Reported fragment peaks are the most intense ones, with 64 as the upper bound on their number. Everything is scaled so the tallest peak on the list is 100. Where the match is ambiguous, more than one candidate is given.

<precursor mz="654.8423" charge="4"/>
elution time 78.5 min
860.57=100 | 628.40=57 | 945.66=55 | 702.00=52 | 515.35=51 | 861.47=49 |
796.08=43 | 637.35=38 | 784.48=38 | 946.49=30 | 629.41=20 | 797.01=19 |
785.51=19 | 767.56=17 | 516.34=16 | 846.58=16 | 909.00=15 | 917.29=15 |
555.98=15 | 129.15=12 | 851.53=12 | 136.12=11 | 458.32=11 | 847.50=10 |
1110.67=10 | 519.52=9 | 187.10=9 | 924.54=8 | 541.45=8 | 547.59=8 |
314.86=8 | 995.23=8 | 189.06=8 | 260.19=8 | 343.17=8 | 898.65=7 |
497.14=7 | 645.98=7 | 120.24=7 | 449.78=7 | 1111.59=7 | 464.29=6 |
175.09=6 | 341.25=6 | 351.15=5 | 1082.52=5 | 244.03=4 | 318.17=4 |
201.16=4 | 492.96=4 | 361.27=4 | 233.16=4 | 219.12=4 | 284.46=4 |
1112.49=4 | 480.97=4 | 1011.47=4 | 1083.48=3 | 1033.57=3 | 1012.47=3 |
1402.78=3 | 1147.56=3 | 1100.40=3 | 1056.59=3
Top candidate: NEVFHRDIVYEMGELGVLGPTIK
Estimated probability: 99%
PTMs: none; Calculated monoisotopic mass: 2615.3418 Da; Share of listed intensity explained: 57%; Bond coverage: 15 of 22; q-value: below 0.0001; Species: Mus musculus; Observed mass: 2615.340 Da
Fragment annotation: y6 (628.40); b16++ (945.66); b11++ (702.00); y5 (515.35); b13++ (796.08); b10++ (637.35); y8 (784.48); y6 13C (629.41); y8 13C (785.51); b12++ (767.56); y5 13C (516.34); b15++ or y17++ (917.29); b9++ (555.98); y1-H2O (129.15); Imm-Y (136.12); y4 (458.32); b9 (1110.67); y6++ (314.86); b17++ (995.23); y2 (260.19); b3 (343.17); Imm-F (120.24); b9 13C (1111.59); b2 (244.03); y3 (361.27); b8 (1011.47); b11 (1402.78)

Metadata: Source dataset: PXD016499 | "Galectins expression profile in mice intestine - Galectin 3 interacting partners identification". The analysed material came from Mus musculus. The sample was digested using trypsin. Fragmentation was done with HCD. Fragment m/z values are accurate only to about 0.5.